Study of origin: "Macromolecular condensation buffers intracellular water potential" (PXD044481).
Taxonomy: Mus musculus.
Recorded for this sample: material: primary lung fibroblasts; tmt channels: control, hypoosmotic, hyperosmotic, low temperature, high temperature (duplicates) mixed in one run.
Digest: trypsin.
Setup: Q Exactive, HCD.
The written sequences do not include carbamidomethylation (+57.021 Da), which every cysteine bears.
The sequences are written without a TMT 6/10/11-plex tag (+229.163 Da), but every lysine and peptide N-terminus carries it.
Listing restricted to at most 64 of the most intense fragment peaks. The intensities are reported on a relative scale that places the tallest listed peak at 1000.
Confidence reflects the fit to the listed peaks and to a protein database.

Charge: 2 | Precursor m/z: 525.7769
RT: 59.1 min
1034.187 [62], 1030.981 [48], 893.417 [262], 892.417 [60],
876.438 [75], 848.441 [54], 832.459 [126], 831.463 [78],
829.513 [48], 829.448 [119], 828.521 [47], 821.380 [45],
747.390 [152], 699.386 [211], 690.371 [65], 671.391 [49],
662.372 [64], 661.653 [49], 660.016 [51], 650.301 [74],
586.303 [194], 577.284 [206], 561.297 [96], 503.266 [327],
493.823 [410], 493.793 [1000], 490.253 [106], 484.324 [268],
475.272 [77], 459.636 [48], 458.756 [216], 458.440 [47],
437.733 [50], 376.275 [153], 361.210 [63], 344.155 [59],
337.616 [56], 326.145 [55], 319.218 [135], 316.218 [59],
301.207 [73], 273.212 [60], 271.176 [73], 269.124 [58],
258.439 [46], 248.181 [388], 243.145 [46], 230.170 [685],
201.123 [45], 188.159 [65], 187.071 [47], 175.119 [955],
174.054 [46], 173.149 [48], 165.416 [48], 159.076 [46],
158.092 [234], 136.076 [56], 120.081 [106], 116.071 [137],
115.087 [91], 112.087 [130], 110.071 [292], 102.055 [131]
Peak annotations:
immonium E	102.055
immonium R-NH3	112.087
y1-NH3	158.092
y1	175.119
cleaved tag	230.170
y3-NH3	344.155
b1	361.210
b2	490.253
y5	561.297
b3	577.284
a4	662.372
b4	690.371
b5	747.390
a6	848.441
b6	876.438
What it could be: {"MESLGER": 0.98}
Modified residues: only the fixed ones
Theoretical neutral mass: 1049.5378 Da
Error: +1.3 ppm
Cleavages seen: 6 of 6
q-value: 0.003
Protein match: Isoform 2 of Glutaminase kidney isoform, mitochondrial (Gls, D3Z7P3-2)
Taxon: Mus musculus
Neutral mass: 1049.539 Da
Order not fixed by the main ion series: none